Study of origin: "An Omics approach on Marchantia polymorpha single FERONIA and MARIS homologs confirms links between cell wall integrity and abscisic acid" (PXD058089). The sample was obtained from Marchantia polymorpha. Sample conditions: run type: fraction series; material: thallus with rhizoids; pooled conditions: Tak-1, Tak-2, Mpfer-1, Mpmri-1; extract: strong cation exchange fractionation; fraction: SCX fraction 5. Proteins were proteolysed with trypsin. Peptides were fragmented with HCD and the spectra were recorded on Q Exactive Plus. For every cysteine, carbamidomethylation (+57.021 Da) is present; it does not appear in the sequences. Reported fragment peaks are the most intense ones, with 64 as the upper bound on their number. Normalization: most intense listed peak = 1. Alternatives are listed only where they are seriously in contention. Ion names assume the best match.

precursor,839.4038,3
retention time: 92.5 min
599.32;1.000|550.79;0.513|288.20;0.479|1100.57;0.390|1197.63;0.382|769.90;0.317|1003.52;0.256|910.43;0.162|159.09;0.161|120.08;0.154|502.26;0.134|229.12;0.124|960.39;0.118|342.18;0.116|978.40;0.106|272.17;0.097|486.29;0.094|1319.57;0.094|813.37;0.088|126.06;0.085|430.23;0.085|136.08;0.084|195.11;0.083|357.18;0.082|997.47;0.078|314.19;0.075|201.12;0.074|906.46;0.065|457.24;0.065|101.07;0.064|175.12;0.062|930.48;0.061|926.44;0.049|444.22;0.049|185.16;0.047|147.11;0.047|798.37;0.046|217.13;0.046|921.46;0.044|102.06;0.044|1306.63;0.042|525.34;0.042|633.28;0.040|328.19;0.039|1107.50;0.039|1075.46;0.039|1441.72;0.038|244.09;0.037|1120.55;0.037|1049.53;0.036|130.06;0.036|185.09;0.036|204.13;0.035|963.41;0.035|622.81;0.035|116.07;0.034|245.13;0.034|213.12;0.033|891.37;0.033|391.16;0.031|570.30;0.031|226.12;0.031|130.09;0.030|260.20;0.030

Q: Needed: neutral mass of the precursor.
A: Using (m/z − 1.00728) × 3, the mass is 2515.190 Da.

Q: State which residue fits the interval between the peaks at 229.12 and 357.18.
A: The residue matching the gap of 128.06 is glutamine (Q), residue mass 128.06.

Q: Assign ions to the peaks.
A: y1 175.12, y2 288.20, y7 906.46, y8 1003.52, y8++ 502.26, y9 1100.57, y9++ 550.79, y10 1197.63, y10++ 599.32, y13++ 769.90, b2 229.12, b3 357.18, b7 891.37, b8 978.40, b9 1075.46, b11 1319.57, b8-H2O 960.39, a2 201.12, internal SP 185.09, internal PP 195.11, internal PF-CO 217.13, internal DQ 244.09, internal PF 245.13, internal PPF 342.18, internal DQF 391.16, immonium Q 101.07, immonium E 102.06, immonium F 120.08

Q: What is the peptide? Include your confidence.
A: LDQFEEESPPFPPPFQVEDLR, 99%

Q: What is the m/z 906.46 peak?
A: m/z 906.46 = y7; the last 7 residues (FQVEDLR), charge 1+.

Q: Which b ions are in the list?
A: b2, b3, b7, b8, b9 and b11.

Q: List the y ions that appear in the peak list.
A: y1, y2, y7, y8, y9, y10 and y13.